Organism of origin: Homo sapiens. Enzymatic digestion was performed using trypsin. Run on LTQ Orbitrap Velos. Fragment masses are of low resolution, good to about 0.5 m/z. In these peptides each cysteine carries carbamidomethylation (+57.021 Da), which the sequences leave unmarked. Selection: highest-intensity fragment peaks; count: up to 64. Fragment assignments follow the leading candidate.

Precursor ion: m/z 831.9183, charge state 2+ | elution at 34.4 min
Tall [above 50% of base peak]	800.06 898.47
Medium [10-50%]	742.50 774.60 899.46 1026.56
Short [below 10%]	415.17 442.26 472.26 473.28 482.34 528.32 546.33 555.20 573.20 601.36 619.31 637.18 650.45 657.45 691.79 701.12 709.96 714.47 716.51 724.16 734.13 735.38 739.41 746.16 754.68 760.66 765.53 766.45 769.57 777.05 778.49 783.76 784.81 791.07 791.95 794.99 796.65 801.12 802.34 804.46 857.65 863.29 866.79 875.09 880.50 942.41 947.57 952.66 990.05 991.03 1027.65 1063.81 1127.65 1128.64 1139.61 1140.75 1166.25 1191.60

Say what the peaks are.
472.26 y4 | 473.28 y4 isotope | 601.36 y5 | 637.18 b5 | 650.45 y11 2+ | 714.47 y6 | 774.60 y13 2+ | 898.47 y8 | 899.46 y8 isotope | 1026.56 y9 | 1027.65 y9 isotope | 1139.61 y10 | 1140.75 y10 isotope | 1191.60 b10

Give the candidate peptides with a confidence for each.
DM[+15.9949]TCLKPSIESPLR
Conf.: 99%

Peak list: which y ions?
y4, y5, y6, y8, y9, y10, y11 and y13.

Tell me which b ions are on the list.
b5 and b10.

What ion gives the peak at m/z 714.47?
You are looking at y6 at m/z 714.47, which corresponds to the last 6 residues (IESPLR), charge 1+.